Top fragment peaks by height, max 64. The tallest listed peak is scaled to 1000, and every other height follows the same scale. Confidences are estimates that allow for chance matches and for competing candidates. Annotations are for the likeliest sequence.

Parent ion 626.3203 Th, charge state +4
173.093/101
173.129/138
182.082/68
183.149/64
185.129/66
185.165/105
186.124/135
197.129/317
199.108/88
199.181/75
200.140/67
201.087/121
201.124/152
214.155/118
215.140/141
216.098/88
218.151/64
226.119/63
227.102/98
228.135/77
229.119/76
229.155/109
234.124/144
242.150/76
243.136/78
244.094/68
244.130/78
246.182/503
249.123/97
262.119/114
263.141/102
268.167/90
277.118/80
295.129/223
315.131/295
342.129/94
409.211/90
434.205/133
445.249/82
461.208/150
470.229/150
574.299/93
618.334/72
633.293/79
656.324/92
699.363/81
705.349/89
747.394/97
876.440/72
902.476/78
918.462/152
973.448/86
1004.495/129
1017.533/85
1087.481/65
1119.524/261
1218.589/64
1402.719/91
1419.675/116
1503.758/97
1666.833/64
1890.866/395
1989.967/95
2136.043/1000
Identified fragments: y2 +VK at 246.182, y6 at 747.394, y7 +E at 876.440, y8 +Q at 1004.495, y9 +D at 1119.524, y10 +V at 1218.589, y12 +AL at 1402.719, y13 +T at 1503.758, y14 +Y at 1666.833, y18 at 2136.043, b2 +[Carbamidomethyl]-IP at 268.167, y2-NH3 at 229.155, internal PED at 342.129, internal PEDK at 470.229, internal PEDKY at 633.293
Ranking: {"[Carbamidomethyl]-IPVPEDKYTALVDQEEKEDVK": "70%", "something unlisted": "30%"}

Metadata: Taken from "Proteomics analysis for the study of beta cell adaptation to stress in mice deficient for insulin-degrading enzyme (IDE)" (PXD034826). Source organism: Mus musculus. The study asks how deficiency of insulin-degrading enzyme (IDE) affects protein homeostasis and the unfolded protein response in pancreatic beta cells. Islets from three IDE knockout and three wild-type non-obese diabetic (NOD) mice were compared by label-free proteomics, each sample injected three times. Sample details: strain: NOD; material: pancreatic islets. Proteolytic enzyme: trypsin. MS/MS acquired on timsTOF. These are deconvoluted peaks, so an ion of higher charge, the precursor included, can appear at its 1+ m/z.